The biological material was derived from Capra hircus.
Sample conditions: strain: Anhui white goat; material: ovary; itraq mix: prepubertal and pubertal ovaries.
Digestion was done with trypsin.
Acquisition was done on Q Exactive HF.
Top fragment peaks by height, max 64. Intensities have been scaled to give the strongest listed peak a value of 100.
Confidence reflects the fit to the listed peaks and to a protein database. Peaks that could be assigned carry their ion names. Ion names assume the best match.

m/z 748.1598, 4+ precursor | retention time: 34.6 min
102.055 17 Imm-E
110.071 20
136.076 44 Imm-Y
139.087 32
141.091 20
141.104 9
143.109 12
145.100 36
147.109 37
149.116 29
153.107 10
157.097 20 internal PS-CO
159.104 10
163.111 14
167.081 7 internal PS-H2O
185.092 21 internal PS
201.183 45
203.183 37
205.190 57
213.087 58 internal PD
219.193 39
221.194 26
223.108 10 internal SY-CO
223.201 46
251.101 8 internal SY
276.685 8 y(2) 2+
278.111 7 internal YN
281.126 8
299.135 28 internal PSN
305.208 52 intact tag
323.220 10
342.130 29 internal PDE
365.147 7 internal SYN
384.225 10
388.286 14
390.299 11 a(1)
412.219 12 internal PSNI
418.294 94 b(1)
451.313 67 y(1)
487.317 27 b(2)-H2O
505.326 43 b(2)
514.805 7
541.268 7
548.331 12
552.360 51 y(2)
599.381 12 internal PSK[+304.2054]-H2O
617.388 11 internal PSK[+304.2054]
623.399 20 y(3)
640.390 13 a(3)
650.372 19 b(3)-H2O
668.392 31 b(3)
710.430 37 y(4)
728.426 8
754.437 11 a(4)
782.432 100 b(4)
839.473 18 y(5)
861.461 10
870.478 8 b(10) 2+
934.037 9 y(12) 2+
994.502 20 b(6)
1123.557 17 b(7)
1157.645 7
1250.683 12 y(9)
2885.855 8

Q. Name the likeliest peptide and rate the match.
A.
- [+304.2054]-ISYNPDEPSK[+304.2054]PSNIESATK[+304.2054] (0.99)

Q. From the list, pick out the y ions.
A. y1, y2, y3, y4, y5, y9 and y12.

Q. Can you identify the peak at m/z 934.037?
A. The ion observed at m/z 934.037 is y(12) 2+. It represents the last 12 residues (PSKPSNIESATK), charge 2+.